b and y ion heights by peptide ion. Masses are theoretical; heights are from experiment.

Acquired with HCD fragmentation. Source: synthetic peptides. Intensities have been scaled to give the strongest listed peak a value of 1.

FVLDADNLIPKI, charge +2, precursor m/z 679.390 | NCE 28
-----
247.144 (0.60) [b2]
260.197 (0.09) [y2]
357.250 (1.00) [y3]
360.228 (0.05) [b3]
470.334 (0.11) [y4]
475.255 (0.04) [b4]
546.292 (0.02) [b5]
556.322 (0.03) [y10++]
583.418 (0.01) [y5]
661.319 (0.02) [b6]
697.461 (0.04) [y6]
775.362 (0.03) [b7]
812.488 (0.07) [y7]
883.525 (0.14) [y8]
888.446 (0.12) [b8]
998.552 (0.33) [y9]
1001.530 (0.05) [b9]
1111.636 (0.67) [y10]
1210.704 (0.03) [y11]
-----

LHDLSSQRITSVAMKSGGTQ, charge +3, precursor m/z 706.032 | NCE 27
-----
147.076 (0.23) [y1]
248.124 (0.03) [y2]
251.150 (0.71) [b2]
366.177 (0.21) [b3]
449.199 (0.05) [y5]
469.246 (0.05) [b8++]
479.261 (0.06) [b4]
525.788 (0.04) [b9++]
566.293 (0.02) [b5]
576.312 (0.07) [b10++]
577.294 (0.07) [y6]
619.828 (0.05) [b11++]
669.362 (0.05) [b12++]
704.881 (0.12) [b13++]
708.334 (0.07) [y7]
732.385 (0.04) [y14++]
770.401 (0.05) [b14++]
775.901 (0.06) [y15++]
779.372 (0.09) [y8]
781.384 (0.01) [b7]
819.417 (0.24) [y16++]
875.959 (0.24) [y17++]
877.965 (0.01) [b16++]
878.440 (0.05) [y9]
933.473 (1.00) [y18++]
934.986 (0.01) [b18++]
965.472 (0.04) [y10]
985.510 (0.03) [b19++]
1002.002 (0.03) [y19++]
1066.520 (0.03) [y11]
1539.795 (0.01) [b14]
-----

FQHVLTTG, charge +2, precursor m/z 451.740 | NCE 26
-----
177.087 (1.00) [y2]
256.634 (0.01) [b4++]
276.134 (0.10) [b2]
278.135 (0.14) [y3]
313.176 (0.04) [b5++]
363.700 (0.09) [b6++]
391.219 (0.11) [y4]
413.193 (0.32) [b3]
414.224 (0.06) [b7++]
512.262 (0.45) [b4]
625.346 (0.48) [b5]
627.346 (0.07) [y6]
726.393 (0.48) [b6]
755.405 (0.02) [y7]
-----

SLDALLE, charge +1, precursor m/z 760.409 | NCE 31
-----
148.060 (0.02) [y1]
201.123 (0.10) [b2]
261.145 (0.14) [y2]
316.150 (0.35) [b3]
374.229 (0.09) [y3]
387.187 (1.00) [b4]
445.266 (0.03) [y4]
500.271 (0.96) [b5]
613.356 (0.31) [b6]
-----

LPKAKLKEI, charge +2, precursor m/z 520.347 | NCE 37
-----
132.102 (0.13) [y1]
211.144 (0.13) [b2]
261.145 (0.04) [y2]
339.239 (0.06) [b3]
389.239 (0.36) [y3]
390.279 (0.02) [b7++]
410.276 (0.09) [b4]
415.279 (0.19) [y7++]
454.800 (0.15) [b8++]
463.805 (1.00) [y8++]
502.324 (0.10) [y4]
538.371 (0.21) [b5]
630.419 (0.14) [y5]
651.455 (0.08) [b6]
701.456 (0.49) [y6]
779.550 (0.02) [b7]
829.551 (0.40) [y7]
908.593 (0.04) [b8]
926.603 (0.23) [y8]
-----